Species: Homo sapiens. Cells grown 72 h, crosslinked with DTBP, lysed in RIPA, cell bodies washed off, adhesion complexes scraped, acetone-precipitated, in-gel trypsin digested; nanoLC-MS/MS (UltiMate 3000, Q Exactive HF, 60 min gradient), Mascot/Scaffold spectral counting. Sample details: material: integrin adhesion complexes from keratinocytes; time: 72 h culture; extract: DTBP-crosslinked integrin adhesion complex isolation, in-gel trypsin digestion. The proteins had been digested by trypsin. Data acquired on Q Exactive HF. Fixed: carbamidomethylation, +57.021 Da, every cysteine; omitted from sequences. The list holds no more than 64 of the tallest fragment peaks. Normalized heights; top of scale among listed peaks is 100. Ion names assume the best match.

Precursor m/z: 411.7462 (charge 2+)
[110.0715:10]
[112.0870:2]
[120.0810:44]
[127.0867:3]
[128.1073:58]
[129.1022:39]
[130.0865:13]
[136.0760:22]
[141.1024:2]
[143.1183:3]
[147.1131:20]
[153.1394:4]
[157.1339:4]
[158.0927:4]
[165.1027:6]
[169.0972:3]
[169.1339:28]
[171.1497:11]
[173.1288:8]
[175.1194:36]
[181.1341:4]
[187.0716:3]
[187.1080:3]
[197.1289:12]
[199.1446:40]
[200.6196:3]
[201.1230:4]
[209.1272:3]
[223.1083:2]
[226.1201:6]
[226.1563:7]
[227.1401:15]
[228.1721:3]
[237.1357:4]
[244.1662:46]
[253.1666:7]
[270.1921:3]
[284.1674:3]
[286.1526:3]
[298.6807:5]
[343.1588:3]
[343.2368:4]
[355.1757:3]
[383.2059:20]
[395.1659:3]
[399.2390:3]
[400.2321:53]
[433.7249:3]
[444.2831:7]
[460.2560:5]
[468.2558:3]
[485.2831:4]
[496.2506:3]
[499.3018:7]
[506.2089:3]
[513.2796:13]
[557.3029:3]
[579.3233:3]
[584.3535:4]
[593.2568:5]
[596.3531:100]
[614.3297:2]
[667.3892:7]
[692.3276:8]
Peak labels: 147.1131 [y1+ +K] | 244.1662 [y2+ +P] | 496.2506 [y4+ +DH] | 228.1721 [b2+ +KV] | 579.3233 [b5+ +VDH] | 129.1022 [y1-H2O+] | 130.0865 [y1-NH3+] | 226.1563 [y2-H2O+] | 227.1401 [y2-NH3+] | 110.0715 [imm H]
Best hit: KVVDHPK
Certainty: 90%
Runners-up: none
Mods: none; Precursor mass error: +2.3 ppm; Backbone bonds with an ion: 4 of 6; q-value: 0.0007; Protein: Osteocrin (OSTN, P61366); Protein's organism: Homo sapiens; Order not shown by the fragments: K1-V2, D4-H5